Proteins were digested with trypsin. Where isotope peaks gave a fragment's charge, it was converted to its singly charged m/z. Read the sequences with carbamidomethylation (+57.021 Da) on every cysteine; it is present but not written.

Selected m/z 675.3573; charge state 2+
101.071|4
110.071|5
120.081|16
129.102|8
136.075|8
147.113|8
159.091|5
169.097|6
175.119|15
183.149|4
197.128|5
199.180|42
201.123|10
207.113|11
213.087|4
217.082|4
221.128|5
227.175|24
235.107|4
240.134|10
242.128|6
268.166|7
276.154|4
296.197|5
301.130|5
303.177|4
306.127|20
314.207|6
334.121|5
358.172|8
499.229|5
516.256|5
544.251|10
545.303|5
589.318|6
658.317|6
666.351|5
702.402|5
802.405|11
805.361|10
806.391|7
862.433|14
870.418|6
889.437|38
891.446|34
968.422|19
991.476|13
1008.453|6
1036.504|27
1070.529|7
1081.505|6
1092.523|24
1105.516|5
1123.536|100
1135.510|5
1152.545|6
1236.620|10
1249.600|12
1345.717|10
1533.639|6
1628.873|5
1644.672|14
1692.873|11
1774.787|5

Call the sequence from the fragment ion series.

The precursor m/z of 675.3573 at charge 2+ translates to a neutral mass of 1348.700 Da.

y series read C-terminus first; origin at water plus a proton (19.018):
y1 175.119: +156.101 = R
y2 303.177: +128.058 = Q
y4 545.303: +242.126 = a gap that may be E + L/I, or K + N (this step gives no order)
y6 802.405: +257.102 = a gap that may be A + W, or C(+57.02) + P, or E + Q (this step gives no order)
y7 889.437: +87.032 = S
y8 1036.504: +147.067 = F
y9 1123.536: +87.032 = S
y10 1236.620: +113.084 = L/I
Remaining mass between the last y ion and MH+: 113.09 = L/I

The b ladder begins at 1.007 (a proton) and is read from the N-terminus:
b2 227.175: +226.168 = maybe L/I + L/I
b3 314.207: +87.032 = S

So far the sequence reads LLSFS(257.102 Da)(242.126 Da)QR, with masses in place of the unread parts. L is written for L/I.

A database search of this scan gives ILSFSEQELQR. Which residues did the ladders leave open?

EQ accounts for the 257.102 gap (calc. 257.101).
EL accounts for the 242.126 gap (calc. 242.127).
Total: 1348.699 Da calculated, 1348.700 Da from the precursor.

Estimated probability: 99%
Assigned peaks:
ion	m/z
immonium Q	101.071
immonium F	120.081
y1	175.119
a2	199.180
int LS	201.123
int SF-CO	207.113
int SE	217.082
b2	227.175
int SF	235.107
b3-H2O	296.197
y2	303.177
b3	314.207
y4	545.303
precursor-H2O²⁺	666.351
y6	802.405
y7	889.437
y8	1036.504
y9-H2O	1105.516
y9	1123.536
y10	1236.620